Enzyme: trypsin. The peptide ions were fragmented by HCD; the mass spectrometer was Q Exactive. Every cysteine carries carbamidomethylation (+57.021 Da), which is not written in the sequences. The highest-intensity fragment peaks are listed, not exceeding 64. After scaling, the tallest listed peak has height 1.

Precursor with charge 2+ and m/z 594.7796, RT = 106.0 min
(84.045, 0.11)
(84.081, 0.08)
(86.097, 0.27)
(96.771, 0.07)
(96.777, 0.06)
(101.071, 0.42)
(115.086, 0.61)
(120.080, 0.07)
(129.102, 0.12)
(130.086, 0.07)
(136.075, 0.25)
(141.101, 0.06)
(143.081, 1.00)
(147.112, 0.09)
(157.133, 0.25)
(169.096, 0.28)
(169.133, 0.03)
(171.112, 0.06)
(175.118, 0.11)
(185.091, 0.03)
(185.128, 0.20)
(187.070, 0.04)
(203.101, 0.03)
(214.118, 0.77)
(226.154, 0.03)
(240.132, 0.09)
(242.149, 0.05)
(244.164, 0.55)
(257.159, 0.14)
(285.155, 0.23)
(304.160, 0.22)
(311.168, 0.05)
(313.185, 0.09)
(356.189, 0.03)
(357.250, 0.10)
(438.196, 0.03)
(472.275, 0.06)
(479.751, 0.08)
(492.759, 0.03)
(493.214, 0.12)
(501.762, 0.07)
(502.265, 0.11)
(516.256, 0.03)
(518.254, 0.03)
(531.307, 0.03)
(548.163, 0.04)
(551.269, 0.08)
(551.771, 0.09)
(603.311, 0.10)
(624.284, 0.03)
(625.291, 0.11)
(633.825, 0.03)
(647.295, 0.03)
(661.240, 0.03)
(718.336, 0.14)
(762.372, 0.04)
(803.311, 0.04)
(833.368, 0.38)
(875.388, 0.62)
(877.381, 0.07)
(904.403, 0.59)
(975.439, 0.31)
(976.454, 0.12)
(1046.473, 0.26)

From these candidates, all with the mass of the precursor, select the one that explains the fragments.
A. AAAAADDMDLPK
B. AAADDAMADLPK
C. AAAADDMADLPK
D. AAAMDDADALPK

Option: A; peptide: AAAAADDMDLPK. The b and y ion matches total 14 for A, 8 for B, 10 for C and 7 for D.

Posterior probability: 99%
Labelled peaks: 143.081 is b2 | 214.118 is b3 | 115.086 is a2 | 904.403 is y8 | 244.164 is y2 | 833.368 is y7 | 975.439 is y9 | 86.097 is L/I immonium | 1046.473 is y10 | 285.155 is b4 | 718.336 is y6 | 257.159 is a4 | 129.102 is y1-H2O | 357.250 is y3 | 603.311 is y5 | 147.112 is y1 | 84.081 is K-NH3 immonium | 130.086 is y1-NH3 | 472.275 is y4 | 187.070 is internal AD | 226.154 is y2-H2O | 356.189 is b5